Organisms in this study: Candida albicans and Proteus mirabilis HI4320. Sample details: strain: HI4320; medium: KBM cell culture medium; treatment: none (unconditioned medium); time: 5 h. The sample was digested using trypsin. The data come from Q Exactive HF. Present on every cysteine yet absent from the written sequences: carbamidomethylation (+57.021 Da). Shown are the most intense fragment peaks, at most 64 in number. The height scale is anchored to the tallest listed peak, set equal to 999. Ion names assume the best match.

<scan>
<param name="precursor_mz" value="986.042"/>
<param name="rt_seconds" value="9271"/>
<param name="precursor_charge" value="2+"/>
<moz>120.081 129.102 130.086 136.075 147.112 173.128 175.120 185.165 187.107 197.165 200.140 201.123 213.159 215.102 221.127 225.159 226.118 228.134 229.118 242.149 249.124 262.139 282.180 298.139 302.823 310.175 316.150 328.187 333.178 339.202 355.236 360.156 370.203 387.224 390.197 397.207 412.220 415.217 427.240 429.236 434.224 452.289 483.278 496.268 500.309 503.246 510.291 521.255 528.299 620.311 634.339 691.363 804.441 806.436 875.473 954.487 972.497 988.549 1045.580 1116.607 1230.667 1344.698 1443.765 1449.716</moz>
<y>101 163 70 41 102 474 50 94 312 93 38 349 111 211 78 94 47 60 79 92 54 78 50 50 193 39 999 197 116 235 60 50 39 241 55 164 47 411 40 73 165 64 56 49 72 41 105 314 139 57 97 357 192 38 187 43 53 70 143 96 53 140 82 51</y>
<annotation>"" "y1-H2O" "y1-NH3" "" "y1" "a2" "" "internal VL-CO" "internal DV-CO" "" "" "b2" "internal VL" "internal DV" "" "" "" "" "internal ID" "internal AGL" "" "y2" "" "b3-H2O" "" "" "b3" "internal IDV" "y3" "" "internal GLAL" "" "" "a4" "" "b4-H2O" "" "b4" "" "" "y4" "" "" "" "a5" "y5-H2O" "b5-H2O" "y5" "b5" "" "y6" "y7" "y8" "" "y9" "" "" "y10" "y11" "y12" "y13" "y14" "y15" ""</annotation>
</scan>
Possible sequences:
1. SIDVLVNNAGLALGLSTADK	0.99
Modifications: none
Formula: C85H147N23O30
Calculated monoisotopic mass: 1970.0684 Da
Share of listed intensity explained: 78%
Bond coverage: 18 of 19
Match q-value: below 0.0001
Neutral mass: 1970.069 Da
Stretches of unproven order: S1-I2